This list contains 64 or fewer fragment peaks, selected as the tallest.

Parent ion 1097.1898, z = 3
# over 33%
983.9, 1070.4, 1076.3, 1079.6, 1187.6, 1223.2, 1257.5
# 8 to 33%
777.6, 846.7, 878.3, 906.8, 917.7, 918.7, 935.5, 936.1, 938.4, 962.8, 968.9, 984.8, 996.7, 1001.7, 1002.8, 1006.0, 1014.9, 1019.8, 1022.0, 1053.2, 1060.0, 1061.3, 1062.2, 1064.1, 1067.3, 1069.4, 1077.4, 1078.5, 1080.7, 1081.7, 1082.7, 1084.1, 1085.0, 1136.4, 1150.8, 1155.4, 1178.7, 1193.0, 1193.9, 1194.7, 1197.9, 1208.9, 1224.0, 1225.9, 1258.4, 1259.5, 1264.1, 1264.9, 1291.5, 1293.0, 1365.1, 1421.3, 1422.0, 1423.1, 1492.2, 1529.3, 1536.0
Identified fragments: y7 (777.6), y8 +E (906.8), y9 +I (1019.8), y10 +M (1150.8), y11 +L (1264.1), y13 +GT (1422.0), y16^2 +PVH (878.3), y23^2 (1291.5), y26^3 +YGF (983.9), b7 (846.7), b8 +A (917.7), b13 (1536.0), b19^2 (1070.4), b20^2 +M (1136.4), b21^2 +I (1193.0), b22^2 +E (1257.5), y9-H2O (1001.7), b9-H2O (996.7), y18^2 or b9 (1014.9), y24^2 or y12 (1365.1), b8 iso1 (918.7), y9-H2O iso1 (1002.8), y11 iso1 (1264.9), y13 iso1 (1423.1)
Peptide matches:
- LIDYGFHAPTM(+15.99)SWPVHGTLMIEPTESESK, 0.85
Molecular formula: C148H221N35O46S2; Monoisotopic mass: 3288.5471 Da; Precursor error: +0.1 ppm; Intensity explained: 40%; Precursor neutral mass: 3288.548 Da; Stretches of unproven order: L1-D3, Y4-F6, P9-W13, P14-H16, G17-T18, P23-K29

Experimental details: In terms of species, the sample is from Selaginella moellendorffii. Experimental condition: run type: fraction series; material: green tissue; extract: native protein extract, size exclusion chromatography; fraction: SEC fraction 20. Digestion protease: trypsin. Acquisition instrument: Orbitrap Fusion Lumos. Low-resolution MS/MS; allow 0.5 m/z on fragment masses.